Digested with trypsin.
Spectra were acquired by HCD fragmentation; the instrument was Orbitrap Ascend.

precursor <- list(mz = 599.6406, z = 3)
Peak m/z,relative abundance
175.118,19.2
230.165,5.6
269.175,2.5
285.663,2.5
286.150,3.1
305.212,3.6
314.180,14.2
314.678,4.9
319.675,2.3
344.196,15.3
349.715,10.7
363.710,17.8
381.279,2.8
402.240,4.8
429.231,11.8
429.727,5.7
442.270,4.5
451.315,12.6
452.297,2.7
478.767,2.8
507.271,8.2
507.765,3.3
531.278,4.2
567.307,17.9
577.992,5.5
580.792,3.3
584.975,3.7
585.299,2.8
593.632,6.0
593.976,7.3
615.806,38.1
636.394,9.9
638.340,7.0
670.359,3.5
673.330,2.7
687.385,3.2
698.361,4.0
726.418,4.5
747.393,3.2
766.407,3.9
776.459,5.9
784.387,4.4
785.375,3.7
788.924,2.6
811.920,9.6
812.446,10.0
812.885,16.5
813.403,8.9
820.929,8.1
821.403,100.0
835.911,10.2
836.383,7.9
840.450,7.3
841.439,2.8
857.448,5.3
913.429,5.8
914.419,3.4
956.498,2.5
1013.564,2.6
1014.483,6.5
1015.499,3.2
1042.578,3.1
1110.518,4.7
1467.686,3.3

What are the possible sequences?
* [TMTpro]-FDAQTGADREVQR (prob. 0.99)

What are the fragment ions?
y1+: 175.118
y3+: 402.240
y4+: 531.278
y5+: 687.385
y5++: 344.196
y11++: 615.806
y12++: 673.330
b2+: 567.307
b3+: 638.340
b4+: 766.407
b8+: 1110.518
b12++: 811.920
y2-NH3+: 286.150
y5-NH3+: 670.359
y6-H2O+: 784.387
y6-NH3+: 785.375
y8-NH3+: 913.429
y9-NH3+: 1014.483
parent-H2O+++: 593.632
parent-NH3+++: 593.976
whole tag: 305.212